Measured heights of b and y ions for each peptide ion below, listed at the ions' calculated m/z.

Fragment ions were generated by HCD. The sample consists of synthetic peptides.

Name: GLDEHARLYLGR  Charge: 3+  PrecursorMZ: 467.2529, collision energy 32
(171.113,11) "b2"
(175.119,26) "y1"
(232.140,2) "y2"
(286.140,3) "b3"
(345.224,5) "y3"
(389.240,6) "y6^2"
(390.193,4) "b7^2"
(424.759,13) "y7^2"
(493.288,24) "y8^2"
(508.288,4) "y4"
(528.267,1) "b9^2"
(557.809,34) "y9^2"
(615.323,100) "y10^2"
(621.372,5) "y5"
(671.865,3) "y11^2"
(779.379,2) "b7"
(1055.527,2) "b9"

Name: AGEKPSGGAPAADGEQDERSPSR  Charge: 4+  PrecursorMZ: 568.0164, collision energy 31
(129.066,1) "b2"
(175.119,3) "y1"
(342.669,3) "b8^2"
(366.193,23) "y6^2"
(378.188,5) "b9^2"
(426.714,6) "b10^2"
(449.536,3) "y12^3"
(462.233,3) "b11^2"
(487.736,3) "y8^2"
(505.566,100) "y14^3"
(552.257,3) "y9^2"
(580.768,32) "y10^2"
(627.310,4) "b7"
(638.282,40) "y11^2"
(673.800,66) "y12^2"
(684.331,23) "b8"
(709.319,62) "y13^2"
(714.333,3) "y21^3"
(733.340,3) "y22^3"
(755.368,54) "b9"
(757.845,54) "y14^2"
(923.458,3) "b11"

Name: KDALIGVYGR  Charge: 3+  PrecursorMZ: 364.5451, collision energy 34
(175.119,57) "y1"
(198.106,5) "y3^2"
(232.140,33) "y2"
(244.129,29) "b2"
(247.640,1) "y4^2"
(299.682,1) "b6^2"
(315.166,11) "b3"
(332.692,1) "y6^2"
(395.204,100) "y3"
(428.250,34) "b4"
(494.272,10) "y4"
(541.334,2) "b5"
(551.294,47) "y5"
(598.356,7) "b6"
(664.378,2) "y6"
(697.424,1) "b7"

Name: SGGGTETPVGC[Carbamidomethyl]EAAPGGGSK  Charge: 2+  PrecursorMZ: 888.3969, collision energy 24
(147.113,1) "y1"
(234.145,1) "y2"
(259.104,1) "b4"
(291.166,2) "y3"
(348.188,2) "y4"
(360.151,4) "b5"
(405.209,2) "y5"
(489.194,8) "b6"
(502.262,79) "y6"
(573.299,14) "y7"
(590.242,29) "b7"
(593.780,9) "y13^2"
(644.304,4) "y14^2"
(644.336,4) "y8"
(687.294,1) "b8"
(708.825,1) "y15^2"
(759.349,2) "y16^2"
(773.379,6) "y9"
(786.363,13) "b9"
(787.859,3) "y17^2"
(816.370,4) "y18^2"
(843.384,3) "b10"
(844.881,1) "y19^2"
(933.409,6) "y10"
(990.431,31) "y11"
(1003.415,3) "b11"
(1089.499,3) "y12"
(1132.458,3) "b12"
(1186.552,100) "y13"
(1203.495,7) "b13"
(1274.532,26) "b14"
(1287.600,21) "y14"
(1371.584,1) "b15"
(1416.642,6) "y15"
(1485.627,1) "b17"
(1517.690,1) "y16"

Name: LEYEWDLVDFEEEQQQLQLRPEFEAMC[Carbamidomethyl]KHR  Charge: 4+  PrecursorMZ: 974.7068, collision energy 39
(175.119,73) "y1"
(243.134,100) "b2"
(312.178,14) "y2"
(406.197,21) "b3"
(440.273,10) "y3"
(535.240,12) "b4"
(600.303,12) "y4"
(721.319,6) "b5"
(730.848,11) "y11^2"
(731.344,19) "y5"
(787.390,11) "y12^2"
(802.381,19) "y6"
(836.346,9) "b6"
(851.419,17) "y13^2"
(907.961,16) "y14^2"
(931.424,9) "y7"
(949.430,4) "b7"
(971.991,18) "y15^2"
(1036.020,16) "y16^2"
(1078.492,9) "y8"
(1100.049,10) "y17^2"
(1164.570,10) "y18^2"
(1229.092,11) "y19^2"
(1293.613,5) "y20^2"
(1304.587,29) "y10"
(1367.147,6) "y21^2"
(1424.661,12) "y22^2"

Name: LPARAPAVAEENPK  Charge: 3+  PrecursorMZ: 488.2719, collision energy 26
(147.113,1) "y1"
(211.144,3) "b2"
(244.166,8) "y2"
(255.163,1) "b5^2"
(303.690,2) "b6^2"
(308.650,1) "y5^2"
(339.208,10) "b7^2"
(344.169,9) "y6^2"
(358.208,3) "y3"
(388.742,7) "b8^2"
(393.703,4) "y7^2"
(424.261,2) "b9^2"
(438.282,1) "b4"
(477.748,1) "y9^2"
(487.251,10) "y4"
(488.782,2) "b10^2"
(509.319,2) "b5"
(513.267,1) "y10^2"
(553.304,1) "b11^2"
(591.317,2) "y11^2"
(616.294,20) "y5"
(626.836,29) "y12^2"
(675.362,100) "y13^2"
(677.409,21) "b7"
(687.331,42) "y6"
(776.478,7) "b8"
(786.399,5) "y7"
(847.515,1) "b9"
(857.436,2) "y8"

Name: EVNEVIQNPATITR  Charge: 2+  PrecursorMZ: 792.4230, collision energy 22
(175.119,6) "y1"
(229.118,4) "b2"
(276.167,22) "y2"
(343.161,23) "b3"
(389.251,12) "y3"
(450.749,1) "y8^2"
(472.204,39) "b4"
(490.298,13) "y4"
(507.291,2) "y9^2"
(556.825,2) "y10^2"
(561.336,3) "y5"
(571.272,55) "b5"
(621.346,2) "y11^2"
(658.388,68) "y6"
(678.367,20) "y12^2"
(684.356,28) "b6"
(727.902,1) "y13^2"
(772.431,59) "y7"
(812.415,14) "b7"
(900.490,82) "y8"
(926.458,16) "b8"
(1013.574,100) "y9"
(1023.511,1) "b9"
(1094.548,3) "b10"
(1112.642,26) "y10"
(1195.595,3) "b11"
(1241.685,7) "y11"
(1308.679,2) "b12"
(1355.728,5) "y12"
(1409.727,1) "b13"

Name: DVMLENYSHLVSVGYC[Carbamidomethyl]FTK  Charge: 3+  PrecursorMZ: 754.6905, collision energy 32
(147.113,32) "y1"
(215.103,89) "b2"
(248.160,10) "y2"
(346.143,43) "b3"
(395.229,12) "y3"
(459.227,9) "b4"
(555.260,14) "y4"
(655.832,13) "y11^2"
(718.323,13) "y5"
(775.344,53) "y6"
(837.901,27) "y14^2"
(874.413,12) "y7"
(902.422,59) "y15^2"
(958.964,54) "y16^2"
(961.445,100) "y8"
(1024.484,77) "y17^2"
(1060.513,65) "y9"
(1173.597,30) "y10"

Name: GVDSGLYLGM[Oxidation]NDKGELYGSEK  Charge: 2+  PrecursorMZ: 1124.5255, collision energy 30
(147.113,5) "y1"
(276.155,5) "y2"
(363.187,10) "y3"
(416.178,8) "b5"
(420.209,20) "y4"
(529.262,11) "b6"
(583.272,18) "y5"
(692.325,13) "b7"
(696.356,11) "y6"
(805.409,5) "b8"
(860.398,14) "y15^2"
(882.420,11) "y8"
(945.451,7) "y17^2"
(988.967,10) "y18^2"
(1010.515,11) "y9"
(1046.481,8) "y19^2"
(1125.542,100) "y10"
(1443.642,25) "y13"
(1556.726,8) "y14"

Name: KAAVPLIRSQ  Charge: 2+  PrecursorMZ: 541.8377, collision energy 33
(147.076,4) "y1"
(200.139,5) "b2"
(234.108,1) "y2"
(271.176,6) "b3"
(357.219,4) "y6^2"
(370.245,29) "b4"
(390.210,2) "y3"
(406.753,1) "y7^2"
(425.287,1) "b8^2"
(467.298,1) "b5"
(468.803,1) "b9^2"
(503.294,2) "y4"
(580.382,1) "b6"
(616.378,2) "y5"
(693.466,1) "b7"
(713.430,100) "y6"
(812.499,8) "y7"
(883.536,17) "y8"
(954.573,13) "y9"

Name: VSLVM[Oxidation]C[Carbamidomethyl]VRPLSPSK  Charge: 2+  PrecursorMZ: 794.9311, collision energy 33
(147.113,33) "y1"
(187.108,24) "b2"
(234.145,29) "y2"
(300.192,43) "b3"
(331.198,100) "y3"
(399.260,15) "b4"
(418.230,36) "y4"
(522.287,10) "y9^2"
(595.805,16) "y10^2"
(628.366,30) "y6"
(645.339,14) "y11^2"
(701.881,15) "y12^2"
(745.397,24) "y13^2"
(784.468,48) "y7"
(883.536,20) "y8"
(961.496,19) "b8"
(1043.567,46) "y9"
(1171.633,8) "b10"
(1190.602,46) "y10"
(1258.665,27) "b11"
(1289.670,18) "y11"

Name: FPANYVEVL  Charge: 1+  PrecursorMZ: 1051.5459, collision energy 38
(132.102,10) "y1"
(231.170,9) "y2"
(245.128,97) "b2"
(316.166,51) "b3"
(430.208,100) "b4"
(593.272,47) "b5"
(692.340,8) "b6"
(821.383,4) "b7"